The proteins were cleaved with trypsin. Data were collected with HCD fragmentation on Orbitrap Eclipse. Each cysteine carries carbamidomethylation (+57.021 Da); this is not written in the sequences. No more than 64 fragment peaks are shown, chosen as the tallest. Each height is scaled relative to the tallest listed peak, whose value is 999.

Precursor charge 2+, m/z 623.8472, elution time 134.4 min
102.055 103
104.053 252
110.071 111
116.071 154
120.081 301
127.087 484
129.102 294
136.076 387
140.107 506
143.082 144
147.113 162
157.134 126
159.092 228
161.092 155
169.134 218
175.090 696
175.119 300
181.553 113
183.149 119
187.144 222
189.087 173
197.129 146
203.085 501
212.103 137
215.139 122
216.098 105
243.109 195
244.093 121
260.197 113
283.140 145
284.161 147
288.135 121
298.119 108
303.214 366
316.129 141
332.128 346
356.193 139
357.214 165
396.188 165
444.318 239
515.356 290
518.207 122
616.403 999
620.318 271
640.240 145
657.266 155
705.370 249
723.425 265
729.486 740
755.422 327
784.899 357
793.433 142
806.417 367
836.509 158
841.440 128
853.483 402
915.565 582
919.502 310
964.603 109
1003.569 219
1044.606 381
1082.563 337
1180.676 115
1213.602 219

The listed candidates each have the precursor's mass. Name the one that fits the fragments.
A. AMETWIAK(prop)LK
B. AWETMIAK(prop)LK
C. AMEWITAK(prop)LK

C: AMEWITAK(prop)LK.

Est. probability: 90%
Peak identities:
616.403 y(5)+
729.486 y(6)+
175.090 a(2)+
915.565 y(7)+
203.085 b(2)+
1044.606 y(8)+
332.128 b(3)+
1082.563 b(9)-H2O+
129.102 y(1)-H2O+
515.356 y(4)+
104.053 imm(M)
444.318 y(3)+
159.092 imm(W)
357.214 internal TAK(prop)
147.113 y(1)+
518.207 b(4)+
260.197 y(2)+
102.055 imm(E)